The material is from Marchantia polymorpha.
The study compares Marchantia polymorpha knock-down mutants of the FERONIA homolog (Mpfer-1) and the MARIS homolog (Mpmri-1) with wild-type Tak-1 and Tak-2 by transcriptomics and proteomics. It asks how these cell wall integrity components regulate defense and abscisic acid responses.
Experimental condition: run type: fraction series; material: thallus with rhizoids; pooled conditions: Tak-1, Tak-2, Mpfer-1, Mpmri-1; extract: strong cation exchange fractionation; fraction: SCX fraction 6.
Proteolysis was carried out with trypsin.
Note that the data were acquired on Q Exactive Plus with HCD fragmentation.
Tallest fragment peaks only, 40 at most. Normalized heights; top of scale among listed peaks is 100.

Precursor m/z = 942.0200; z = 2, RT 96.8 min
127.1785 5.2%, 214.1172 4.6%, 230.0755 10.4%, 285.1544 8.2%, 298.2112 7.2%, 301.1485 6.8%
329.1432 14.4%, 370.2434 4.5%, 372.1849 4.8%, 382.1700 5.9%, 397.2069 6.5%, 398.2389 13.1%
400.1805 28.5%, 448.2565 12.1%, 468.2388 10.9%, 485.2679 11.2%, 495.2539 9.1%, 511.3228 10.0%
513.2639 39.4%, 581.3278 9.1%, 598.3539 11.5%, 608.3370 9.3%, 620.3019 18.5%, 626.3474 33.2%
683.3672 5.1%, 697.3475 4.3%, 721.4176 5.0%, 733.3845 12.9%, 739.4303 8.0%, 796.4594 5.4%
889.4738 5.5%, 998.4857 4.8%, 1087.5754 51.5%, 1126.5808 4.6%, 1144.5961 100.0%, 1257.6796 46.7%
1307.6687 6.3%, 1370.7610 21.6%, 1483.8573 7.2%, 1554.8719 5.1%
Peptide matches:
1) DGGVALLLGPTGVIGDGMLK, probability 0.99
Modifications: none
Molecular formula: C83H143N21O26S
Calculated monoisotopic mass: 1882.0234 Da
Matched intensity: 86%
Backbone bonds with an ion: 11 of 19
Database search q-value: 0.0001
Protein match: Nuclear pore protein (AXG93_4360s1360, A0A176W2U5)
Precursor neutral mass: 1882.025 Da
Order not fixed by the main ion series: D1-G3, P10-T11, G12-V13, G15-D16, G17-K20
Fragment ions: 214.1172 -> internal-GGV, 230.0755 -> b3, 285.1544 -> internal-GGVA, 298.2112 -> internal-ALL, 301.1485 -> a4, 329.1432 -> b4, 372.1849 -> a5, 382.1700 -> b5-H2O, 400.1805 -> b5, 448.2565 -> y4, 485.2679 -> a6, 495.2539 -> b6-H2O, 513.2639 -> b6, 598.3539 -> a7, 608.3370 -> b7-H2O, 620.3019 -> y6, 626.3474 -> b7, 721.4176 -> b8-H2O, 733.3845 -> y7, 739.4303 -> b8, 889.4738 -> y9, 1087.5754 -> y11, 1126.5808 -> y12-H2O, 1144.5961 -> y12, 1257.6796 -> y13, 1370.7610 -> y14, 1483.8573 -> y15, 1554.8719 -> y16